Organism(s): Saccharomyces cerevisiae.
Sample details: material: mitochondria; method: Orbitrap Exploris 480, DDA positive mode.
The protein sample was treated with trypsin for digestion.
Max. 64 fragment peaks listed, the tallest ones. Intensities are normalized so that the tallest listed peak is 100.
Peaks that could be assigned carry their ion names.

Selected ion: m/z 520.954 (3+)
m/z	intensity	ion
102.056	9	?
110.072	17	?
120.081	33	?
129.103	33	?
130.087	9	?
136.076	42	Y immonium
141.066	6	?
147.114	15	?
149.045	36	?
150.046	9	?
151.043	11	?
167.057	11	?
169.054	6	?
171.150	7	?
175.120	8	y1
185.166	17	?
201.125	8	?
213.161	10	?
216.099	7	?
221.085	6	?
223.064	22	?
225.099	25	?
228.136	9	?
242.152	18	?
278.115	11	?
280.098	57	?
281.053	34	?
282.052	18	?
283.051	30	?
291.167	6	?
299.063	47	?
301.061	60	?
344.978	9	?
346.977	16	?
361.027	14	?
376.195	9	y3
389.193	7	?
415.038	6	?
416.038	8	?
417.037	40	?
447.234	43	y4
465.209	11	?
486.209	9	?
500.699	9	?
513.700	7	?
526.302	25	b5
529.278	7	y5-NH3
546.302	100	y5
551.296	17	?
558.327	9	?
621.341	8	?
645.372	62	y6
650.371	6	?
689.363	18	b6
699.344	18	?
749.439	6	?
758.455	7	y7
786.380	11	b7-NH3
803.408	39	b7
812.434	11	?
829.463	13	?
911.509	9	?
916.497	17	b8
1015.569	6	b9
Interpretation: KNSPVYNIVVANSR (99%)
Mods: none
Share of listed intensity explained: 32%
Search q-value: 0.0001
Protein: Small ribosomal subunit protein bS16m (MRPS16, Q02608)
Organism: Saccharomyces cerevisiae
Order not shown by the fragments: K1-V5, N12-S13